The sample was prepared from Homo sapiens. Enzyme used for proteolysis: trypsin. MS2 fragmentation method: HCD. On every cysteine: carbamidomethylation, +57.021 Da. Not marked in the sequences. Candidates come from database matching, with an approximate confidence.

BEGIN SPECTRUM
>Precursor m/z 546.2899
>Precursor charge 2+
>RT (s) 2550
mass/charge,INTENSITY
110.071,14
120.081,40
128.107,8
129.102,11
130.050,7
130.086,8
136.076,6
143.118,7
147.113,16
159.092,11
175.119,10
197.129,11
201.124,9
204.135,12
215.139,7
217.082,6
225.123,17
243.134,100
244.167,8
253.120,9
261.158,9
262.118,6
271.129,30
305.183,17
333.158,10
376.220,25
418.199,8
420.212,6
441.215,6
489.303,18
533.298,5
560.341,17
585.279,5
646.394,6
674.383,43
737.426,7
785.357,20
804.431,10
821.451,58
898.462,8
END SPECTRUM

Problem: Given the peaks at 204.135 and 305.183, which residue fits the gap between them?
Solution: The peaks are 101.048 apart, matching threonine (T) with residue mass 101.048.

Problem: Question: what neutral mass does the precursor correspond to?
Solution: 1090.565 Da, found by subtracting 1.00728 from the m/z and multiplying the difference by 2.

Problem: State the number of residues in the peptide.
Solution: 10 residues.

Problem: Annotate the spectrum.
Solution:
120.081,imm F
129.102,y1-H2O
130.050,a1
130.086,y1-NH3
147.113,y1
204.135,y2
243.134,a2
253.120,b2-H2O
261.158,int(LF)
262.118,int(FN)
271.129,b2
305.183,y3
333.158,int(FNA)
376.220,y4
418.199,b3
489.303,y5
560.341,y6
674.383,y7
804.431,y8-NH3
821.451,y8

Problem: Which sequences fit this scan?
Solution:
1) [Acetyl]-DLFNAIATGK - very high, 99%

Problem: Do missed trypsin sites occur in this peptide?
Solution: There are none.

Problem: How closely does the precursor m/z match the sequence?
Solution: The m/z should be 546.2902 in theory, so the error is -0.6 ppm.